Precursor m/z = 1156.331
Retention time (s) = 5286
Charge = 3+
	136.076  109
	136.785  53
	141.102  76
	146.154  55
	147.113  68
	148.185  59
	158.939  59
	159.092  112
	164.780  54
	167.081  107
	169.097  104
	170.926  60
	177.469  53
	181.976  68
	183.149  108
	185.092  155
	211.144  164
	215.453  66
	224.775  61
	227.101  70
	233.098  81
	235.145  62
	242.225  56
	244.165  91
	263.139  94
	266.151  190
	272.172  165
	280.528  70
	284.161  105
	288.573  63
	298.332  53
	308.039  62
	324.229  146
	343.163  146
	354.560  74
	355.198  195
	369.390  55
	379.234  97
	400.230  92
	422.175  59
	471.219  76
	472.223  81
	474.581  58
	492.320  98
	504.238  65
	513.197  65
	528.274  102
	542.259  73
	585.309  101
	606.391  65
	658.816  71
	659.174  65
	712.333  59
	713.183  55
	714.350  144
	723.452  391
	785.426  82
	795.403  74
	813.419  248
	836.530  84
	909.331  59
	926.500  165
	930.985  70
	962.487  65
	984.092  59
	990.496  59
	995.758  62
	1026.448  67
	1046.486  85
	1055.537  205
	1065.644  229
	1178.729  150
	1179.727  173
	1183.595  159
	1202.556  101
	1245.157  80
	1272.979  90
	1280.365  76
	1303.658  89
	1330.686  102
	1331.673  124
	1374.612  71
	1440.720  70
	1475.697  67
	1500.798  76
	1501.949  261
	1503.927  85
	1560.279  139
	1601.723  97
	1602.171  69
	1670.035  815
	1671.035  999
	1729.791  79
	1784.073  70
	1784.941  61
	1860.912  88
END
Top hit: C(+57.02)PTLLEVLEQFPSVALPAPLLLTQLPLLQPR
ID confidence: 0.99
Explained intensity: 51%
From protein: Nitric oxide synthase 3 (NOS3, P29474)
Location: 908-938
Species: Homo sapiens
Order not fixed by the main ion series: C1-L4, P12-L16, P17-A18, P19-L21, T23-Q24, P26-L28, P30-R31
Fragment annotation:
266.151 internal PAP
272.172 y2
284.161 internal PSV
324.229 internal PLL
355.198 internal PSVA
379.234 internal LPAP
400.230 y3
472.223 b4
492.320 internal PAPLL
585.309 b5
714.350 b6
723.452 y6
785.426 a7
795.403 b7-H2O
813.419 b7
836.530 y7
926.500 b8
1055.537 b9
1065.644 y9
1178.729 y10
1179.727 y10 M+1
1183.595 b10
1330.686 b11
1501.949 y13
1670.035 y15
1671.035 y15 M+1

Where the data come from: Sample: Homo sapiens. Sample details: clinical group: histologically normal; time: fetal; material: heart; extract: SDS-PAGE gel protein fractionation; method: gel fractionation, LTQ Orbitrap Velos; fraction: 07. The proteins were cleaved with trypsin. Acquired with HCD fragmentation.